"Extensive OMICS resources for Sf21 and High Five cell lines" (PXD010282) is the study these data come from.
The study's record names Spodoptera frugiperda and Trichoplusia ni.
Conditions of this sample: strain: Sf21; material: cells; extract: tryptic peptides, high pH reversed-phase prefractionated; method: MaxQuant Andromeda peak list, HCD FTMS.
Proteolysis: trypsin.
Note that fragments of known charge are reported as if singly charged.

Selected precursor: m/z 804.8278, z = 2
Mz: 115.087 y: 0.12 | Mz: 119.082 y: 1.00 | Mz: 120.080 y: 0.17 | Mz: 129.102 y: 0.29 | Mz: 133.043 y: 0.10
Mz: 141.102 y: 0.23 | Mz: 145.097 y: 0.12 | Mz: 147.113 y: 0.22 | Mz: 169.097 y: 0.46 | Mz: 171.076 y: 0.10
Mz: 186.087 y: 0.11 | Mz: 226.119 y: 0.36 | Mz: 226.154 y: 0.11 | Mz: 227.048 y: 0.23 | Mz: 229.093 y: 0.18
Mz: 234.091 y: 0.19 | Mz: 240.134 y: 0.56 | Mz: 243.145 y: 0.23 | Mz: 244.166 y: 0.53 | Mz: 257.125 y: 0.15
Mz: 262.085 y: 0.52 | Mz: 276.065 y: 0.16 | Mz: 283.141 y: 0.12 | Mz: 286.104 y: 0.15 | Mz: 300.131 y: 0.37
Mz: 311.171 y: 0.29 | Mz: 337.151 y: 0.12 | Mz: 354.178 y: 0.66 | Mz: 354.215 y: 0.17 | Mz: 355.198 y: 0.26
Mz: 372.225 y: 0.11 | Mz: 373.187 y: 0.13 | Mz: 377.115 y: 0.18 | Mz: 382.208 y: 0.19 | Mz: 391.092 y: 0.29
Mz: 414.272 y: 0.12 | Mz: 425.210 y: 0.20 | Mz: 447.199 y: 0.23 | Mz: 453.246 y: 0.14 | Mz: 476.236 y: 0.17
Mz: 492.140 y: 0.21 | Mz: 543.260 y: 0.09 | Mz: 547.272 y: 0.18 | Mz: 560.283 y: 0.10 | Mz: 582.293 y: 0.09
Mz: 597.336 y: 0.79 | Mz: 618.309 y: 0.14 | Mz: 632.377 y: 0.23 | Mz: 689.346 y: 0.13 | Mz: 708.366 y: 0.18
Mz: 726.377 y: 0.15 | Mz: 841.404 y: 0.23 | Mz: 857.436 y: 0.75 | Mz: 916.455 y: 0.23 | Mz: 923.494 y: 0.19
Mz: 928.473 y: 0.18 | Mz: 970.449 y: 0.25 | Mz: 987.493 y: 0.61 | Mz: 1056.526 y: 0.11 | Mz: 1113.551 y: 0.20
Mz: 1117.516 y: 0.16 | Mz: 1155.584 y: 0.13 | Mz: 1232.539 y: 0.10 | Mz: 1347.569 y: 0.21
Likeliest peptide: TC[Carbamidomethyl]DDFEDEPQQPK (99%)
Mods: carbamidomethylation on C2
Chemical formula: C66H97N17O28S
Monoisotopic mass: 1607.6410 Da
Precursor error: +0.0 ppm
Matched intensity: 39%
Bond coverage: 10 of 12
Stretches of unproven order: T1-C2, P9-Q10
Explained peaks: immonium F (120.080) | y1-H2O (129.102) | immonium C(cam) (133.043) | y1 (147.113) | y2-H2O (226.154) | a2 (234.091) | y2 (244.166) | b2 (262.085) | int(PQQ) (354.178) | y3-H2O (354.215) | y3-NH3 (355.198) | y3 (372.225) | b3 (377.115) | int(C[Carbamidomethyl]DD) (391.092) | b4 (492.140) | y5 (597.336) | y6-H2O (708.366) | y6 (726.377) | y7 (841.404) | y8 (970.449) | y9 (1117.516) | y10 (1232.539) | y11 (1347.569)